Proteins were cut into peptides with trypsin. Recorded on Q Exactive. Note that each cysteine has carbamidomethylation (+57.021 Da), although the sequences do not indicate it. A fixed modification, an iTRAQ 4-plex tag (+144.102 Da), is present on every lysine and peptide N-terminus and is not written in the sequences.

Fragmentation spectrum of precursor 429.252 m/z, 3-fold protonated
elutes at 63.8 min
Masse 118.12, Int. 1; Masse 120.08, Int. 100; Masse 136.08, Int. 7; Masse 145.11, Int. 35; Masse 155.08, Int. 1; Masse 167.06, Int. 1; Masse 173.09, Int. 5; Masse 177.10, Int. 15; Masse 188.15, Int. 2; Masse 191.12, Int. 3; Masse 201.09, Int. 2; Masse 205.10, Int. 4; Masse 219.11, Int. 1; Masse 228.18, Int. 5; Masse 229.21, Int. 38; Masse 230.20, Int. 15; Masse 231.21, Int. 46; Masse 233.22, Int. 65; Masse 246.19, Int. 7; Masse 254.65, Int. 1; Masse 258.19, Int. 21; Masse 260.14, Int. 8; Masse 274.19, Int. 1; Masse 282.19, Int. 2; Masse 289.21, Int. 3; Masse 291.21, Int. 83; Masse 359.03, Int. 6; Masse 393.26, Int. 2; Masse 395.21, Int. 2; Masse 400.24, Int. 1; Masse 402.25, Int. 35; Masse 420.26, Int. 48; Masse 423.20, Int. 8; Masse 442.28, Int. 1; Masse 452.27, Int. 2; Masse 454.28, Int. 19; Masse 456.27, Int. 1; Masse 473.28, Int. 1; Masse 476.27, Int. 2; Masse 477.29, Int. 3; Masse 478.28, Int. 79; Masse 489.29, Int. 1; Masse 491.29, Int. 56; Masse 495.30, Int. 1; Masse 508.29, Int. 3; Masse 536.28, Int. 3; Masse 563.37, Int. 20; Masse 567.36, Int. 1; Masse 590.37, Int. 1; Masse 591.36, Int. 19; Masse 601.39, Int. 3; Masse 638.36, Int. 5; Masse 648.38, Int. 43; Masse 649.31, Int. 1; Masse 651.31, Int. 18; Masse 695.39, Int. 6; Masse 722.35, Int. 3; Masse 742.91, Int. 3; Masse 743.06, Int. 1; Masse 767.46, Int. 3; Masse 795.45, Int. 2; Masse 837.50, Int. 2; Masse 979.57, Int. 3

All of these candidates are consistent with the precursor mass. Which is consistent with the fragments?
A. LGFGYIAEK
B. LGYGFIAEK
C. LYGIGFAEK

Chosen: C (LYGIGFAEK). The counts of b and y ions that match are 5 for A, 6 for B and 10 for C.

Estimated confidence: confident
Interpreted peaks:
* 120.08 = imm F
* 291.21 = y1
* 478.28 = b3
* 491.29 = y3
* 420.26 = y2
* 648.38 = b5
* 402.25 = y2-H2O
* 145.11 = cleaved tag
* 258.19 = b1
* 563.37 = a4
* 591.36 = b4
* 177.10 = int GF-CO
* 230.20 = a1
* 136.08 = imm Y
* 695.39 = y5
* 638.36 = y4
* 173.09 = int AE-CO
* 205.10 = int GF
* 191.12 = int FA-CO
* 767.46 = a6
* 393.26 = a2
* 795.45 = b6
* 201.09 = int AE
* 219.11 = int FA
* 473.28 = y3-H2O
* 274.19 = y1-NH3